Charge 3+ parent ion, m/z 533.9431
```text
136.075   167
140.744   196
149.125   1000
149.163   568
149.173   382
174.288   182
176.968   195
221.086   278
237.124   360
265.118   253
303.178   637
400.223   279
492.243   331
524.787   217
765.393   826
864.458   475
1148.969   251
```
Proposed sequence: TYINPFVSFLDQR (prob. 0.45); alternatively TYINPFVSFIDQR (prob. 0.45)
The I/L forms fit the peaks equally well.
Labelled peaks (best match): {"Y immonium": 136.075, "a2": 237.124, "b2": 265.118, "y2": 303.178, "b4": 492.243, "y6": 765.393, "y7": 864.458}

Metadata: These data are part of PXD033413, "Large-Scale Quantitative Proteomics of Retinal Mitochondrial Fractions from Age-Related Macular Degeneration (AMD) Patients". The sample under study is from Homo sapiens. Sample conditions: material: retinal pigment epithelium, organelle-enriched fraction; clinical group: early AMD (Minnesota Grading System stage 2). Proteins were cut into peptides with trypsin. Spectra were acquired on Orbitrap Fusion Lumos.